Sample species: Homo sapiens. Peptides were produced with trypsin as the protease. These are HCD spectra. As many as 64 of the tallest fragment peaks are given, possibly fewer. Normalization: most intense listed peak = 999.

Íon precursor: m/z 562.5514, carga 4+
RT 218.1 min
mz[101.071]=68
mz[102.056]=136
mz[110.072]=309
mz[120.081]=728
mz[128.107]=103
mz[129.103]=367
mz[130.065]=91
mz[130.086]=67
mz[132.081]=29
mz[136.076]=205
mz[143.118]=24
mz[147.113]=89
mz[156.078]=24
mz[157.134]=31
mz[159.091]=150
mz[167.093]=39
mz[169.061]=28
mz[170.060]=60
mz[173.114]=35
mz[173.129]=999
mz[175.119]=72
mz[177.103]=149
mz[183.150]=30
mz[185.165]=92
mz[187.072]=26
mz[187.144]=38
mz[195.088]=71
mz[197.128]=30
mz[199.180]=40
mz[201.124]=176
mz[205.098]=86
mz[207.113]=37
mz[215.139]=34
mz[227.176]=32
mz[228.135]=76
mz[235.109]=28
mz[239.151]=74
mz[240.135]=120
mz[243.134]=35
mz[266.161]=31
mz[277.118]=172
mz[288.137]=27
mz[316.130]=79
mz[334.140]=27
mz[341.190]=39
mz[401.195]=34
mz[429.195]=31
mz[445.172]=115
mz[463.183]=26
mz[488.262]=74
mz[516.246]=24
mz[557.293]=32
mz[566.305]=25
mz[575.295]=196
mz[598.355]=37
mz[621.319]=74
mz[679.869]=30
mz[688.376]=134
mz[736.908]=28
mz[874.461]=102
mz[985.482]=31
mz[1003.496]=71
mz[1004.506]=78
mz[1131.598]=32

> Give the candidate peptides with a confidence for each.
{"SIEGFEILVQKEWISFGHK": "99%"}

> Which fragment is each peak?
{"y1 +K": 147.113, "y3 +GH": 341.190, "y4 +F": 488.262, "y5 +S": 575.295, "y6 +I": 688.376, "y7 +W": 874.461, "y8 +E": 1003.496, "y9 +K": 1131.598, "y9++": 566.305, "y11++ +VQ": 679.869, "b2 +SI": 201.124, "y1-H2O": 129.103, "y1-NH3": 130.086, "y2-H2O": 266.161, "y5-H2O": 557.293, "y8-H2O": 985.482, "y10-H2O++": 621.319, "b5-H2O": 516.246, "a2": 173.129, "int GH-CO": 167.093, "int EG-H2O": 169.061, "int GF-CO": 177.103, "int EG": 187.072, "int GH": 195.088, "int IL-CO": 199.180, "int GF": 205.098, "int SF-CO": 207.113, "int IE-CO": 215.139, "int IL": 227.176, "int VQ": 228.135, "int SF": 235.109, "int IE": 243.134, "int FE": 277.118, "int EW-CO": 288.137, "int EW": 316.130, "int EGF": 334.140, "int EGFE": 463.183, "imm(Q)": 101.071, "imm(E)": 102.056, "imm(H)": 110.072, "imm(F)": 120.081, "imm(W)": 159.091, "y8 isotope": 1004.506}

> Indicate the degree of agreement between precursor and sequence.
Error in ppm: +1.3 (calculated m/z 562.5507).

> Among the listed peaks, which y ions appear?
y1, y3, y4, y5, y6, y7, y8, y9 and y11.